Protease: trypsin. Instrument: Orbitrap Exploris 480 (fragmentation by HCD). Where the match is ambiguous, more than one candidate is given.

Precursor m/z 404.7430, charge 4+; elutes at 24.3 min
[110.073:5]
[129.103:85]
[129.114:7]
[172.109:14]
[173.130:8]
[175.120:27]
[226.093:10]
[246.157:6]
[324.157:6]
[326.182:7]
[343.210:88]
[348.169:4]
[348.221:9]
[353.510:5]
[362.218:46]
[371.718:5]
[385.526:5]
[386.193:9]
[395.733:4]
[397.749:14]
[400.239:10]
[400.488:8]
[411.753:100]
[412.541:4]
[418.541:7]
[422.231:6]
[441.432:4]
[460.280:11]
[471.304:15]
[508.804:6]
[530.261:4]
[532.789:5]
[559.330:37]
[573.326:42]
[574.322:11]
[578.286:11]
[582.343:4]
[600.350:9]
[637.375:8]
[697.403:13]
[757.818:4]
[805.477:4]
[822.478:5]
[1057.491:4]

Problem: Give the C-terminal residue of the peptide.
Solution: Arginine, i.e. R.

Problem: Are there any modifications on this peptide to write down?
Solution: No, there is none to report.

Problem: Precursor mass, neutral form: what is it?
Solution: 1614.943 Da = 4 × (m/z − 1.00728).

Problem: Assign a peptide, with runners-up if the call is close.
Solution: RIRAPEVPPEKPAR
Est. probability: 0.99

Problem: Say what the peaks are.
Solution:
  175.120 y1
  246.157 y2
  343.210 y3
  172.109 y3^2
  471.304 y4
  600.350 y5
  697.403 y6
  362.218 b6^2
  411.753 b7^2
  460.280 b8^2
  508.804 b9^2
  573.326 b10^2
  637.375 b11^2
  326.182 y3-NH3
  582.343 y5-H2O
  805.477 b7-NH3
  129.114 a1
  400.239 precursor-H2O^4
  400.488 precursor-NH3^4
  324.157 int PPE